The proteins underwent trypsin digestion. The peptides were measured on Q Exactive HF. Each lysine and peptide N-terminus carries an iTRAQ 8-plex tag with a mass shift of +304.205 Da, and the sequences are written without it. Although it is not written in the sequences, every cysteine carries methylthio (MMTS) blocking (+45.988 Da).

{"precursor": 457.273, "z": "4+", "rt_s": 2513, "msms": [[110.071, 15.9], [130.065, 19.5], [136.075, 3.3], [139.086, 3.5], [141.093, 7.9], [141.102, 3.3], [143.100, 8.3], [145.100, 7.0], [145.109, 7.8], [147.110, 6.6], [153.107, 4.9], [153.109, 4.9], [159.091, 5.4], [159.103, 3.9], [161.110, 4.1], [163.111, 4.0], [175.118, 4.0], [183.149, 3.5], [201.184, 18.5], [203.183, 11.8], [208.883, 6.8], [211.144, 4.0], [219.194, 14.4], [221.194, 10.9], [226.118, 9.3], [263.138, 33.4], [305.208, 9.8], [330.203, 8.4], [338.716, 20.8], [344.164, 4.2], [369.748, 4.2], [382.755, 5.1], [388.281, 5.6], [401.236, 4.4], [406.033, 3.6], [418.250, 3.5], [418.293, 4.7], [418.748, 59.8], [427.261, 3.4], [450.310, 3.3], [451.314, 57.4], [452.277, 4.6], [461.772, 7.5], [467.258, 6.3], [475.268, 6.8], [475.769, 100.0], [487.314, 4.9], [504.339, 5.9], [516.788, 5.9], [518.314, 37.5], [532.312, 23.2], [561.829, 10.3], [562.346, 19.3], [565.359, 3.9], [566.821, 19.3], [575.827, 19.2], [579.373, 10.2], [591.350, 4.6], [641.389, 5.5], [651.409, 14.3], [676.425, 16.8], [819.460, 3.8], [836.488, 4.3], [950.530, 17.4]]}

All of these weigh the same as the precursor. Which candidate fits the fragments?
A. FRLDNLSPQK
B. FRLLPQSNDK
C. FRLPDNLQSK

Candidate A: FRLDNLSPQK.

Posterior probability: 99%
What each peak is: internal-PQ 226.118 | y3-NH3^2 330.203 | y3^2 338.716 | b4^2 418.748 | y1 451.314 | b1 452.277 | b5-NH3^2 467.258 | b5^2 475.769 | b6^2 532.312 | y2-NH3 562.346 | b7-H2O^2 566.821 | b7^2 575.827 | y2 579.373 | b2-NH3 591.350 | y3 676.425 | b4-NH3 819.460 | b4 836.488 | b5 950.530